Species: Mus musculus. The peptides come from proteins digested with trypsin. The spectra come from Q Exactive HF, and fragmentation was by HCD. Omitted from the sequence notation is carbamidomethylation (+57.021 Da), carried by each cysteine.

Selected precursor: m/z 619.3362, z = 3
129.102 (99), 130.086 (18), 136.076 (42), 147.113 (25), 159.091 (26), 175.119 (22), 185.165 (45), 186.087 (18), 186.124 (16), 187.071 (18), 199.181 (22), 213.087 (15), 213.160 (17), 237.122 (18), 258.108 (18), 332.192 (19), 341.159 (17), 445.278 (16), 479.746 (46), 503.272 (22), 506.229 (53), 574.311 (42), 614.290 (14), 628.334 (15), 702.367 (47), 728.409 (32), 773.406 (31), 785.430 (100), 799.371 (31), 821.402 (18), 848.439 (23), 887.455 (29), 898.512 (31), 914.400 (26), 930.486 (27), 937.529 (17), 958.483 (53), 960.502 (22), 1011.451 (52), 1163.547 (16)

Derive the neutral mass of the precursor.
The value is 1854.987 Da, the product of (m/z − 1.00728) and 3.

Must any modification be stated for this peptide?
None.

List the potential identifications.
RQFAAQANAIGPWIQGK, 99%

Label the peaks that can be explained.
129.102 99 y1-H2O
130.086 18 y1-NH3
136.076 42 ?
147.113 25 y1
159.091 26 imm. W
175.119 22 ?
185.165 45 ?
186.087 18 internal AN
186.124 16 y2-H2O
187.071 18 ?
199.181 22 ?
213.087 15 ?
213.160 17 ?
237.122 18 ?
258.108 18 ?
332.192 19 y3
341.159 17 internal GPW
445.278 16 y4
479.746 46 b9^2+
503.272 22 b4
506.229 53 ?
574.311 42 b5
614.290 14 ?
628.334 15 ?
702.367 47 b6
728.409 32 y6
773.406 31 b7
785.430 100 y7
799.371 31 ?
821.402 18 ?
848.439 23 ?
887.455 29 b8
898.512 31 y8
914.400 26 ?
930.486 27 a9
937.529 17 ?
958.483 53 b9
960.502 22 ?
1011.451 52 ?
1163.547 16 ?

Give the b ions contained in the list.
b4, b5, b6, b7, b8 and b9.